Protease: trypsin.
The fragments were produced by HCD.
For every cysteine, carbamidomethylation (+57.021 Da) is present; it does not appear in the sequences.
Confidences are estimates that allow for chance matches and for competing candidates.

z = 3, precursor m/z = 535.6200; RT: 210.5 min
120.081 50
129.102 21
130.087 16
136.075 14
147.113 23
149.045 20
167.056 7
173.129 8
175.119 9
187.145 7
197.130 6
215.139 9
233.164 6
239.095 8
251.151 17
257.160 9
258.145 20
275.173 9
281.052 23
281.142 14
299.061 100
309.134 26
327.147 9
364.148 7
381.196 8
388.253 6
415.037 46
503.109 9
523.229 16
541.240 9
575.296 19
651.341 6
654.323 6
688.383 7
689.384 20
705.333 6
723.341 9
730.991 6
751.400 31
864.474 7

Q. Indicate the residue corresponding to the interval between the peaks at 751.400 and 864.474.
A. gap=113.074; residue=leucine or isoleucine (L/I); residue mass=113.084

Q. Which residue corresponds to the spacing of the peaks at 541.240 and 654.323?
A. Observed difference: 113.083. Matching residue: leucine or isoleucine (L/I). Residue mass: 113.084.

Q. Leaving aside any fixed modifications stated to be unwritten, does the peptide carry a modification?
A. Yes, list acetylation on the N-terminus.

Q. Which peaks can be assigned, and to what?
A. 147.11 = y1, 275.17 = y2, 388.25 = y3, 751.40 = y6, 864.47 = y7, 327.15 = b2, 541.24 = b4, 654.32 = b5, 129.10 = y1-H2O, 130.09 = y1-NH3, 257.16 = y2-H2O, 258.15 = y2-NH3, 309.13 = b2-H2O, 523.23 = b4-H2O, 723.34 = b6-H2O, 364.15 = int TDF, 120.08 = immonium F

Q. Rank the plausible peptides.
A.
- [+42.0106]-FHVDISLTDFIQK (prob. 0.99)